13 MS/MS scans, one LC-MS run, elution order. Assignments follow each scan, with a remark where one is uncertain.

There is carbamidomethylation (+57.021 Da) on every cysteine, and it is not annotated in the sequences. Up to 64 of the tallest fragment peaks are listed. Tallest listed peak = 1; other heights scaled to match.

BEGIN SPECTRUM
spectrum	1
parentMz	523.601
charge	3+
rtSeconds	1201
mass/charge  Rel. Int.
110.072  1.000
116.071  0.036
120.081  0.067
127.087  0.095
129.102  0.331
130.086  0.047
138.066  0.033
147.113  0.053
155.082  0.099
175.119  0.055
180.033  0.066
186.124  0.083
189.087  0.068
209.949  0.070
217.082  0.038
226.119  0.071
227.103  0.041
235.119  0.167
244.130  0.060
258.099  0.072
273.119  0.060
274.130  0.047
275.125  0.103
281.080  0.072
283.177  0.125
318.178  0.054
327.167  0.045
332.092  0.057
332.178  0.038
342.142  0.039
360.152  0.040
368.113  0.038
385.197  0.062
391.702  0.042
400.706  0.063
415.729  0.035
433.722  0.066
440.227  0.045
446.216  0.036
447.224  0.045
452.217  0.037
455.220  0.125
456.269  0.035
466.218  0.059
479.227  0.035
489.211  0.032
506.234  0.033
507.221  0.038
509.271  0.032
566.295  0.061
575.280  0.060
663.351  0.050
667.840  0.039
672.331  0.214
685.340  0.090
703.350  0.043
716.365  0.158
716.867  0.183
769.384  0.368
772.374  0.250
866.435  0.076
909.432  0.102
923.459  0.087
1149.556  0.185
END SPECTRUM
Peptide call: HPGKPEGPPPQEGNK
Conf.: 99%
Matched intensity: 70%
Explained peaks:
110.072 imm. H
127.087 internal-PG-CO
129.102 y1-H2O
130.086 y1-NH3
147.113 y1
155.082 internal-PG
186.124 internal-GK
226.119 internal-PQ
227.103 internal-PE
235.119 b2
244.130 y2-NH3
274.130 b3-H2O
283.177 internal-PGK
318.178 y3
385.197 y7^2
391.702 b8-H2O^2
400.706 b8^2
433.722 y8^2
440.227 b9-H2O^2
447.224 y4
452.217 internal-PPQE
509.271 internal-PGKPE
566.295 internal-PGKPEG
575.280 y5
667.840 y13^2
672.331 y6
685.340 b7-H2O
703.350 b7
716.365 y14^2
716.867 y14^2 isotope
769.384 y7
866.435 y8
923.459 y9
1149.556 y11

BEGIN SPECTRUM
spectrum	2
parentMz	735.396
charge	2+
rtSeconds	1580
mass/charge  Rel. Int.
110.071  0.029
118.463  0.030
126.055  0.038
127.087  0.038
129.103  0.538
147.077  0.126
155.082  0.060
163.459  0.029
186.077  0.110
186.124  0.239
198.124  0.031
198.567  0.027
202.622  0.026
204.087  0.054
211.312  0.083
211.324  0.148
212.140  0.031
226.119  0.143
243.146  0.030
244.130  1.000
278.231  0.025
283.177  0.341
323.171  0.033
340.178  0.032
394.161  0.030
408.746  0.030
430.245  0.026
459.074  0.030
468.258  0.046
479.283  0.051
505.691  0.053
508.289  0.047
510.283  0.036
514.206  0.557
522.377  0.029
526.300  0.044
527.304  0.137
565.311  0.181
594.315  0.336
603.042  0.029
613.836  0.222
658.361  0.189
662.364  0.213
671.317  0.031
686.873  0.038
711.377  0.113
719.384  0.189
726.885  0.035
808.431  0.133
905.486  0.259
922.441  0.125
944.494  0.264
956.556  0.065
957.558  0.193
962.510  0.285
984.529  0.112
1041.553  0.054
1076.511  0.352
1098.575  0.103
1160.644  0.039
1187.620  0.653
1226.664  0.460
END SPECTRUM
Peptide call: PGQPKGPPSPPGQ[+0.9840]PK
Conf.: 95%
Matched intensity: 42%
Explained peaks:
127.087 a2
129.103 y1-H2O
155.082 b2
283.177 internal-PKG
323.171 b7-NH3^2
508.289 b5
565.311 b6
594.315 y12^2
658.361 y13^2
662.364 b7
686.873 y14^2
711.377 y7
726.885 p-NH3^2
808.431 y8
905.486 y9
944.494 y10-H2O
962.510 y10
1187.620 y12

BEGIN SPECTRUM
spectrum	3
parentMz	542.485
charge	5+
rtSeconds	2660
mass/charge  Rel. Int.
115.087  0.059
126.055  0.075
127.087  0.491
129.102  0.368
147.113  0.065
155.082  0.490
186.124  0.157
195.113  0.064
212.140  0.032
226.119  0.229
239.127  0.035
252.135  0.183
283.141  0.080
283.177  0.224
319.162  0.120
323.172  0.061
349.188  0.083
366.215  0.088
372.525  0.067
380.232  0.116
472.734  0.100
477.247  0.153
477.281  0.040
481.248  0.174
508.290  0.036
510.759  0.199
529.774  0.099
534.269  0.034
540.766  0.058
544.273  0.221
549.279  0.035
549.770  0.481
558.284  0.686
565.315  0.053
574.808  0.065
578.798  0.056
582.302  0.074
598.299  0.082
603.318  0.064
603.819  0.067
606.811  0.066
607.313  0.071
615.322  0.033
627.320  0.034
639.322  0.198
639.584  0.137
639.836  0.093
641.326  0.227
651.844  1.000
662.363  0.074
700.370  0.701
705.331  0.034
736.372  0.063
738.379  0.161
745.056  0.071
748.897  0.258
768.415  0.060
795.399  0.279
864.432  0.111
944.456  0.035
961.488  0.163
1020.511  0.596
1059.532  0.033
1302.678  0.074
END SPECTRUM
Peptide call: GPPPQGGNKPQGPPPPGKPQGPPPQGDK
Conf.: 95%
Matched intensity: 82%
Explained peaks:
127.087 a2
129.102 y1-H2O
147.113 y1
155.082 b2
186.124 internal-GK
195.113 internal-PP
226.119 internal-PQ
252.135 b3
283.141 internal-PQG
283.177 internal-PGK
319.162 y3
323.172 internal-PPQ
349.188 b4
380.232 internal-PPGK
477.247 b5
477.281 internal-PPPGK
508.290 internal-PGKPQ
510.759 y10^2
529.774 b11^2
534.269 b6
544.273 y5
549.279 b12-H2O^2
549.770 b12-NH3^2
558.284 b12^2
574.808 y11^2
582.302 internal-PQGGNK
598.299 b13-NH3^2
603.318 y12^2
603.819 y12^2 isotope
606.811 b13^2
607.313 b13^2 isotope
641.326 y6
651.844 y13^2
700.370 y14^2
705.331 b8
738.379 y7
748.897 y15^2
795.399 y8
1020.511 y10
1302.678 y13

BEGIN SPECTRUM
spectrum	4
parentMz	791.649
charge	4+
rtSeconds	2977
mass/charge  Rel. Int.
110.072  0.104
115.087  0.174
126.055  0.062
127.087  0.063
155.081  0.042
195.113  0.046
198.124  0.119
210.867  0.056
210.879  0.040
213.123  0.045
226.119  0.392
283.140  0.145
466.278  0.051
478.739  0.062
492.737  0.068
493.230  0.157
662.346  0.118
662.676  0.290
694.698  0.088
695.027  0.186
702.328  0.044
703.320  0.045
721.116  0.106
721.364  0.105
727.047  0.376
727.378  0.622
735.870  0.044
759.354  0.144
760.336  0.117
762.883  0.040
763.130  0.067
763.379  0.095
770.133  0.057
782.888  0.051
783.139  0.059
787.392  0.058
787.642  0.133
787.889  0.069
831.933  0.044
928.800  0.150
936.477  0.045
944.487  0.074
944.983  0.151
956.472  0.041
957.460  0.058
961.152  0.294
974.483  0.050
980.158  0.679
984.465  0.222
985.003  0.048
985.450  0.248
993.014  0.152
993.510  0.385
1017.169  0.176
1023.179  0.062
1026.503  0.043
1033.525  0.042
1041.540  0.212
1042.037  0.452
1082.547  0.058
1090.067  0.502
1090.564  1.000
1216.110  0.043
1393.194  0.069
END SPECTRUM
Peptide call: PQGPPQQGGHPPPPQ[+0.9840]GRPQGPPQQGGHPRPP
Conf.: 40%
Other candidates: PQGPPQQGGHPPPPQGRPQGPPQ[+0.9840]QGGHPRPP (confidence 25%); PQGPPQQGGHPPPPQGRPQGPPQQ[+0.9840]GGHPRPP (confidence 15%)
Too few site-determining ions to place the modification firmly.
Explained peaks, taking the likeliest candidate:
110.072 imm. H
127.087 internal-GP-CO
155.081 internal-GP
195.113 y2-H2O
198.124 a2
213.123 y2
226.119 b2
283.140 b3
466.278 y4
478.739 y9-NH3^2
492.737 b10^2
662.676 y19^3
695.027 y20^3
721.116 y28^4
721.364 y28^4 isotope
727.378 y21^3
787.392 p-NH3^4
787.642 p-NH3^4 isotope
787.889 p-NH3^4 2nd isotope
831.933 y16^2
928.800 y27^3
936.477 y18-NH3^2
944.983 y18^2
956.472 y9-NH3
961.152 y28^3
980.158 y29^3
984.465 b10
985.003 y19-NH3^2
993.510 y19^2
1033.525 y20-NH3^2
1042.037 y20^2
1090.564 y21^2
1216.110 y24^2

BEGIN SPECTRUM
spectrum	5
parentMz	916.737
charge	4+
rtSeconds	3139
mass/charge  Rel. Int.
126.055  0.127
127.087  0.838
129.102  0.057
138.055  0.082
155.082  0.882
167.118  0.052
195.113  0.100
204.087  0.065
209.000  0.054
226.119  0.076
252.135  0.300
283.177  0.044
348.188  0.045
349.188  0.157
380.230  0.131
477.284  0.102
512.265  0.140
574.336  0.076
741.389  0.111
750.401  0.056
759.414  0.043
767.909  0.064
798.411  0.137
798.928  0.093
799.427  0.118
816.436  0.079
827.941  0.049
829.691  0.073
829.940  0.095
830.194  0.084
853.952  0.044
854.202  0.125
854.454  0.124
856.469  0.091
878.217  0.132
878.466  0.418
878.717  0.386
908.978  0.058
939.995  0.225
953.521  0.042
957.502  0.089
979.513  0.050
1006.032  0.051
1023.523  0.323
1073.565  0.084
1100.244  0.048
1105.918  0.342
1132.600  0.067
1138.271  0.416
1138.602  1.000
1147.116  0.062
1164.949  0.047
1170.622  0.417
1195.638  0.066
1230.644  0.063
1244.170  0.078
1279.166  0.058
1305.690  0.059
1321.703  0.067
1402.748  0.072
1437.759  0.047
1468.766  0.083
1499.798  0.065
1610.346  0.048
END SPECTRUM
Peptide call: GPPPPPGKPQGPPPQGGNKPQGPPPPGKPQGPPAQGGSK
Conf.: 90%
Matched intensity: 84%
Explained peaks:
127.087 a2
129.102 y1-H2O
155.082 b2
167.118 internal-PP-CO
195.113 internal-PP
226.119 internal-PQ
252.135 b3
283.177 internal-PGK
348.188 y4
349.188 b4
380.230 internal-PPGK
477.284 internal-PPPGK
512.265 y11^2
574.336 internal-PPPPGK
741.389 y8
750.401 y16^2
798.411 y9
798.928 y17^2
799.427 y17^2 isotope
853.952 y36^4
854.202 y36^4 isotope
854.454 y36^4 2nd isotope
878.217 y37^4
878.466 y37^4 isotope
878.717 y37^4 2nd isotope
939.995 y20^2
953.521 b10
979.513 y31^3
1006.032 b21^2
1023.523 y11
1073.565 y34^3
1105.918 y35^3
1138.271 y36^3
1138.602 y36^3 isotope
1170.622 y37^3
1230.644 y26^2
1279.166 y27^2
1305.690 y14
1402.748 y15
1468.766 y31^2
1499.798 y16

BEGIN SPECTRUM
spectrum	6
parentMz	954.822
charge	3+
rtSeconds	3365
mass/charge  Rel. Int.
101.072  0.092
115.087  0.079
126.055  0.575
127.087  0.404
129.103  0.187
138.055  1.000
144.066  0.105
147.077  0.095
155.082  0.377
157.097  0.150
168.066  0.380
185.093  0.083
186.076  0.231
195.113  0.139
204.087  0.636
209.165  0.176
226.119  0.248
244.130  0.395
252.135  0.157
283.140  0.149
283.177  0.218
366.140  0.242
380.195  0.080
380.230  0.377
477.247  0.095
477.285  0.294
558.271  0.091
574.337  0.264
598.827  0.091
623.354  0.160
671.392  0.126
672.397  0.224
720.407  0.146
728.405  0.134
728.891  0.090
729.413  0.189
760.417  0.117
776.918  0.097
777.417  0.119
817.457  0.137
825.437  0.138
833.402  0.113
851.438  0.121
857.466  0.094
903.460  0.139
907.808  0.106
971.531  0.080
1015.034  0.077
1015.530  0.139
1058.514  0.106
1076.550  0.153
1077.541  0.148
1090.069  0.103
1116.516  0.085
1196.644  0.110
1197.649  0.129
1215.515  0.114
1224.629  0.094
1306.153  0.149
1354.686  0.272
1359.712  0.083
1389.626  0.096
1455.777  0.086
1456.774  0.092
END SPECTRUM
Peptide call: GPPPQGGNQPQGPPPPPGKPQGPPPQGGNK selected as M+1
Conf.: 60%
Other candidates: GPPPQGGNQPQGPPPPPGKPQ[+0.9840]GPPPQGGNK (confidence 15%); GPPPQGGNQPQ[+0.9840]GPPPPPGKPQGPPPQGGNK (confidence 10%)
Explained peaks, taking the likeliest candidate:
101.072 imm. Q
127.087 a2
129.103 y1-H2O
155.082 b2
244.130 y2-NH3
252.135 b3
477.247 b5
776.918 y16^2
777.417 y16^2 isotope
825.437 y17^2
833.402 b9
851.438 y9
1015.034 y21^2
1015.530 y21^2 isotope
1058.514 b11
1076.550 y11
1455.777 y15
1456.774 y15 isotope

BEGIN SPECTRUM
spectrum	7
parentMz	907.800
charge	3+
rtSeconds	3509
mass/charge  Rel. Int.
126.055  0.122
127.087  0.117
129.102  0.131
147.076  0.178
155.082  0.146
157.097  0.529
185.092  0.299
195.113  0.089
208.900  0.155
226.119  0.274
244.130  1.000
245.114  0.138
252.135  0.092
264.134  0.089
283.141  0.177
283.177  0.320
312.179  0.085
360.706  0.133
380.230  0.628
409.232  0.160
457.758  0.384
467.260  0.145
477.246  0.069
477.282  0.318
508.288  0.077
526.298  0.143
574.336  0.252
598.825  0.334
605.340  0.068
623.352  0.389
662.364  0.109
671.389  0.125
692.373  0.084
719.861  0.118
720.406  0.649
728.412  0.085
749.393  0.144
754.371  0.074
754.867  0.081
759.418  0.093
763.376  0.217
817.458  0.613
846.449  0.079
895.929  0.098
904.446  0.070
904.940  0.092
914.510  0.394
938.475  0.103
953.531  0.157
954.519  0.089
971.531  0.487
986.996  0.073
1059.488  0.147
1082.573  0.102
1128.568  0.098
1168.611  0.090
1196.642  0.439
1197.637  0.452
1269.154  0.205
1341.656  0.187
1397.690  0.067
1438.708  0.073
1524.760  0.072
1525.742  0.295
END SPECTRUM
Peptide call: SPPGKPQGPPPQGGN[+0.9840]QPQGPPPPPGKPQ
Conf.: 80%
Other candidates: SPPGKPQGPPPQGGNQ[+0.9840]PQGPPPPPGKPQ (confidence 10%); SPPGKPQGPPPQ[+0.9840]GGNQPQGPPPPPGKPQ (confidence 5%)
Too few site-determining ions to place the modification firmly.
Explained peaks, taking the likeliest candidate:
127.087 internal-PG-CO
147.076 y1
155.082 internal-PG
157.097 a2
185.092 b2
195.113 internal-PP
226.119 y2-H2O
244.130 y2
252.135 internal-PPG
264.134 b3-H2O
283.141 internal-PQG
283.177 internal-PGK
312.179 y6^2
360.706 y7^2
380.230 internal-PPGK
409.232 y8^2
457.758 y9^2
467.260 b5
477.246 internal-PQGPP
477.282 internal-PPGKP
508.288 internal-PGKPQ
526.298 y5
574.336 internal-PPPPGK
598.825 y12^2
605.340 internal-PPGKPQ
623.352 y6
692.373 b7
720.406 y7
749.393 b8
754.371 b16-H2O^2
754.867 b16-NH3^2
763.376 b16^2
817.458 y8
846.449 b9
895.929 b19-NH3^2
904.446 b19^2
904.940 b19^2 isotope
914.510 y9
938.475 y19^2
971.531 y10
986.996 y20^2
1082.573 y11-NH3
1168.611 b12
1196.642 y12
1197.637 y12 isotope
1269.154 y26^2
1397.690 b15
1525.742 b16

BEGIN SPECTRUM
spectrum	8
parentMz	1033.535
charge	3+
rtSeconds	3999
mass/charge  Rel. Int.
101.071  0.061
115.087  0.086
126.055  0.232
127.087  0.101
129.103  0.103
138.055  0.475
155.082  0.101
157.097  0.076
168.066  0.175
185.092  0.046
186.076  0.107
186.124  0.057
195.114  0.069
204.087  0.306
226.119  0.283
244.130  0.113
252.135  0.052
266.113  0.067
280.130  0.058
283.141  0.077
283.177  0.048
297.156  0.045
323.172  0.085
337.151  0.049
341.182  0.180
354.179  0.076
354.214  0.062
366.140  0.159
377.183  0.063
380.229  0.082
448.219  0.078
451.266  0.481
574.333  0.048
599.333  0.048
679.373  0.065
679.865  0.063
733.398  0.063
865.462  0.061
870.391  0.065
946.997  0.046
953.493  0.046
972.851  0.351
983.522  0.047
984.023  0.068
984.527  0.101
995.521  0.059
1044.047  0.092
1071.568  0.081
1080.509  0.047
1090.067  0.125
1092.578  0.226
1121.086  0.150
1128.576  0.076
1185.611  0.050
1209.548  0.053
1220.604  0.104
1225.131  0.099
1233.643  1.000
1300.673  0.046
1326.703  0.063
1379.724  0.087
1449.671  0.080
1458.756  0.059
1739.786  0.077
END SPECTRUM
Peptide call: [-17.0265]-QAPPAGKPQGPPPPPQGGRPPRPAQGQQPPQ
Conf.: 90%
Matched intensity: 52%
Explained peaks:
101.071 imm. Q
155.082 a2
226.119 y2-H2O
244.130 y2
252.135 a3
280.130 b3
283.141 internal-PQG
283.177 internal-GKP
297.156 internal-PAQ
323.172 y3-H2O
341.182 y3
354.179 internal-QQP
354.214 internal-KPQ
377.183 b4
448.219 b5
451.266 internal-PPAGK
946.997 y18^2
972.851 y29^3
995.521 y19^2
1044.047 y20^2
1092.578 y21^2
1121.086 y22^2
1225.131 y24-NH3^2
1233.643 y24^2
1300.673 y12
1379.724 b28^2

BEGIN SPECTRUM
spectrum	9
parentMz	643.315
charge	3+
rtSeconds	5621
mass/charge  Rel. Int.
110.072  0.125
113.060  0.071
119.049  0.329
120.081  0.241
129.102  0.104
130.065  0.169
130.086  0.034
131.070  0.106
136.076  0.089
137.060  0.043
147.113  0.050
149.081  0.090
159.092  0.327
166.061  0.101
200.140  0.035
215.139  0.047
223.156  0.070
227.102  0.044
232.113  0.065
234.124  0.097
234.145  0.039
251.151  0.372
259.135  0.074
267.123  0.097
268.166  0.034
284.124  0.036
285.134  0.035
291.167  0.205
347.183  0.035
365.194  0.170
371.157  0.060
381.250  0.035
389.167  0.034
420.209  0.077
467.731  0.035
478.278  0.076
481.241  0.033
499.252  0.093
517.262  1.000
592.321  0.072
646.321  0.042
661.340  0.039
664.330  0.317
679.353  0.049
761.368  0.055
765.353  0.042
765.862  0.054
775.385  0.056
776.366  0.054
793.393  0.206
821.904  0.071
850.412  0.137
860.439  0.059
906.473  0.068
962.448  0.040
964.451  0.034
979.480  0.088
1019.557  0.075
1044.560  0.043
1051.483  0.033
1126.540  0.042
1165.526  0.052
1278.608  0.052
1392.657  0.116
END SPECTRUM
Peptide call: [+42.0106]-DKLHNLNSNWFPEGSK
Conf.: 99%
Matched intensity: 62%
Explained peaks:
110.072 imm. H
120.081 imm. F
129.102 y1-H2O
130.086 y1-NH3
147.113 y1
159.092 imm. W
223.156 internal-LH-CO
227.102 internal-PE
234.145 y2
251.151 internal-LH
259.135 y5^2
284.124 internal-PEG
291.167 y3
365.194 internal-LHN
371.157 internal-PEGS
420.209 y4
478.278 internal-LHNL
499.252 y5-H2O
517.262 y5
646.321 y6-H2O
664.330 y6
765.353 y13^2
765.862 y13^2 isotope
821.904 y14^2
850.412 y7
964.451 y8
1051.483 y9
1165.526 y10
1278.608 y11
1392.657 y12

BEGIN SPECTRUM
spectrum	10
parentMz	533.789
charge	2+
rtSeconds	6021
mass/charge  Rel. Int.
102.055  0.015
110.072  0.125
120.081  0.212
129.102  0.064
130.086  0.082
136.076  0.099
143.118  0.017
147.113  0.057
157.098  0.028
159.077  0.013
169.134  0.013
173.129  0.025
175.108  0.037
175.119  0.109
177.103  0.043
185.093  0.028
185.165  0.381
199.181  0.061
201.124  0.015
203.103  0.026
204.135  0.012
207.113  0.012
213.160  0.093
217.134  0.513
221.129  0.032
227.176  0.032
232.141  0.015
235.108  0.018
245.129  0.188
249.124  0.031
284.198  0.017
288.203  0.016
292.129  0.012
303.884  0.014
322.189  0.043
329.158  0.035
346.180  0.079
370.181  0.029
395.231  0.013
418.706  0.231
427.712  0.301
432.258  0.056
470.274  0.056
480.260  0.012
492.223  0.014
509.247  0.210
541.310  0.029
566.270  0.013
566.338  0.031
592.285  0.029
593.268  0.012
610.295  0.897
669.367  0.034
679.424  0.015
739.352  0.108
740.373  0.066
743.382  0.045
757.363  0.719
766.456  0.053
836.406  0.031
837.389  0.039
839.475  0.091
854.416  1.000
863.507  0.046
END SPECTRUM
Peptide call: VLPFTYNGR
Conf.: 99%
Matched intensity: 80%
Explained peaks:
120.081 imm. F
136.076 imm. Y
175.119 y1
185.165 a2
213.160 b2
217.134 internal-PF-CO
221.129 internal-FT-CO
232.141 y2
245.129 internal-PF
249.124 internal-FT
329.158 y3-NH3
346.180 y3
370.181 y6-H2O^2
418.706 y7-H2O^2
427.712 y7^2
492.223 y4-NH3
509.247 y4
592.285 y5-H2O
593.268 y5-NH3
610.295 y5
739.352 y6-H2O
757.363 y6
836.406 y7-H2O
837.389 y7-NH3
854.416 y7

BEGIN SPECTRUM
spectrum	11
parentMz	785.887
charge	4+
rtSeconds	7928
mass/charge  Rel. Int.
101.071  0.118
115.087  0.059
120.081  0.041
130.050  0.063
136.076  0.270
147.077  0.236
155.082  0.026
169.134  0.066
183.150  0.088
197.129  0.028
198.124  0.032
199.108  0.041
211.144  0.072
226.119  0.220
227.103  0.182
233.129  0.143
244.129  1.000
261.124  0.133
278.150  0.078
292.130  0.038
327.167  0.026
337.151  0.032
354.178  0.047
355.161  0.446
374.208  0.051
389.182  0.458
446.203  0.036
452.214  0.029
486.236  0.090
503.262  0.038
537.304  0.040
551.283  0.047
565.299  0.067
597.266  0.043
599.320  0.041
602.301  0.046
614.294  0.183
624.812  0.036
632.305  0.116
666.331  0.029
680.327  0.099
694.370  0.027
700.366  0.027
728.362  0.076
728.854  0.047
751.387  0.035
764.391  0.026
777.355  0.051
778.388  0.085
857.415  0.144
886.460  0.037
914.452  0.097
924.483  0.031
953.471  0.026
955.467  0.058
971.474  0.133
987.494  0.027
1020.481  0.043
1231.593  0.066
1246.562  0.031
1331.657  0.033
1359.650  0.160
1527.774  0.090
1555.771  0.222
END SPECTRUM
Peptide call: IGRFGYGYGPYQPVPEQPLYPQPYQPQ selected as M+1
Conf.: 90%
Matched intensity: 89%
Explained peaks:
101.071 imm. Q
120.081 imm. F
130.050 y1-NH3
136.076 imm. Y
147.077 y1
155.082 internal-GP
169.134 internal-PV-CO
183.150 internal-PL-CO
197.129 internal-PV
211.144 internal-PL
226.119 y2-H2O
227.103 y2-NH3
233.129 internal-PY-CO
244.129 y2
261.124 internal-PY
292.130 internal-YQ
354.178 y3-H2O
355.161 y3-NH3
374.208 internal-PLY
389.182 internal-PYQ
446.203 internal-GPYQ
452.214 internal-PEQP
486.236 b9^2
551.283 internal-PVPEQ
565.299 internal-PEQPL
599.320 internal-PLYPQ
614.294 internal-PQPYQ
632.305 y5
680.327 b12^2
694.370 b6
728.362 internal-PEQPLY
728.854 b13^2
751.387 b7
778.388 b14^2
857.415 y7
886.460 a8
914.452 b8
953.471 b9-H2O
955.467 b17^2
971.474 b9
1020.481 y8
1231.593 b11
1331.657 a12
1359.650 b12
1527.774 a14
1555.771 b14

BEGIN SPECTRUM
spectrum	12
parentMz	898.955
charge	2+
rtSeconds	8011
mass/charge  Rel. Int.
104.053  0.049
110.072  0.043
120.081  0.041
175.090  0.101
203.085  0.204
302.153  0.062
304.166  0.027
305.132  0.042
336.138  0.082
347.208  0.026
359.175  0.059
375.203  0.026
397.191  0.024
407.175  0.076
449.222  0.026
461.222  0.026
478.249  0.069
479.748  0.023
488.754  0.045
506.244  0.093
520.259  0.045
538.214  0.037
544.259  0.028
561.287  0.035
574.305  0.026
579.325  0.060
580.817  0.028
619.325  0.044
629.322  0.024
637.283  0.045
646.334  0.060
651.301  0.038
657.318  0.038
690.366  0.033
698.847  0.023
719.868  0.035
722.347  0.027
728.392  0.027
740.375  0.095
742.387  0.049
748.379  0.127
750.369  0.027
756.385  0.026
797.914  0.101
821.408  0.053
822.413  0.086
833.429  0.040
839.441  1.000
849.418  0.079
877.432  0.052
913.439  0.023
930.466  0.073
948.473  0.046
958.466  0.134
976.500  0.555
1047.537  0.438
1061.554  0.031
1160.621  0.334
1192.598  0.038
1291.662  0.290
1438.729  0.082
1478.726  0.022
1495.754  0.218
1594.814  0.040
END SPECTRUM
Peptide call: MAVGFMLAHPYGFTRV
Conf.: 99%
Matched intensity: 83%
Explained peaks:
104.053 imm. M
110.072 imm. H
120.081 imm. F
175.090 a2
203.085 b2
302.153 b3
304.166 internal-VGF
336.138 internal-GFM
359.175 b4
375.203 internal-AVGF
449.222 internal-GFML
478.249 a5
479.748 y8-H2O^2
488.754 y8^2
506.244 b5
579.325 y5
580.817 y10^2
637.283 b6
646.334 y11^2
719.868 y12^2
742.387 y6
748.379 y13^2
750.369 b7
797.914 y14^2
821.408 b8
822.413 y7-NH3
833.429 y15^2
839.441 y7
930.466 a9
958.466 b9
976.500 y8
1047.537 y9
1160.621 y10
1291.662 y11
1438.729 y12
1478.726 y13-NH3
1495.754 y13
1594.814 y14

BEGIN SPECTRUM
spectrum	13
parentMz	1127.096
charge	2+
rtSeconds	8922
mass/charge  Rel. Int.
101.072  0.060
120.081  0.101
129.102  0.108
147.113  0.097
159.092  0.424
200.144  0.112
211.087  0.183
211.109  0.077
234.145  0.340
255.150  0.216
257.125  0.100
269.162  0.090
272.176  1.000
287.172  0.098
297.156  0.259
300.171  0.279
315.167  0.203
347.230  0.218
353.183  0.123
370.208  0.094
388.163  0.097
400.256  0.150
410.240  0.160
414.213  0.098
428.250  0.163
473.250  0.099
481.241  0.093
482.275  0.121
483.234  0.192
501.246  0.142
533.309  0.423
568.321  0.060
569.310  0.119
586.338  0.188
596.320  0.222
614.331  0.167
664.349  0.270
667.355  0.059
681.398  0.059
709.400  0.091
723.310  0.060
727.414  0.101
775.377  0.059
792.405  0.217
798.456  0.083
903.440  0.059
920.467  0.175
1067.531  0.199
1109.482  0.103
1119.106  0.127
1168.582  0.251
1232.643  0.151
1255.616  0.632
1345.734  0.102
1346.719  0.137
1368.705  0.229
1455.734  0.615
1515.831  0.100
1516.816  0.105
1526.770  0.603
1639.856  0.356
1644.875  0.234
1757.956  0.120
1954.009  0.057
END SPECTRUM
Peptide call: WIGGSILASLSTFQQMWISK
Conf.: 98%
Matched intensity: 71%
Explained peaks:
101.072 imm. Q
120.081 imm. F
129.102 y1-H2O
147.113 y1
159.092 imm. W
234.145 y2
257.125 internal-QQ
272.176 a2
300.171 b2
315.167 internal-IGGS
347.230 y3
388.163 internal-QQM
414.213 b4
473.250 a5
483.234 b5-H2O
501.246 b5
533.309 y4
586.338 a6
596.320 b6-H2O
614.331 b6
664.349 y5
709.400 b7-H2O
727.414 b7
775.377 y6-NH3
792.405 y6
798.456 b8
903.440 y7-NH3
920.467 y7
1067.531 y8
1168.582 y9
1255.616 y10
1368.705 y11
1455.734 y12
1526.770 y13
1639.856 y14
1954.009 y18
Another precursor seems to contribute: QLQQIQGLISSIEAQLSELR, charge 2, m/z 1127.63; its peaks: b3 370.208, y11 1232.643, y12 1345.734, y14 1515.831

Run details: Species: Homo sapiens. Experimental condition: material: stimulated saliva; extract: LysC and trypsin digest; method: nano-LC C18 reversed phase, Q Exactive HF, top12 DDA HCD. Precursors were fragmented using HCD.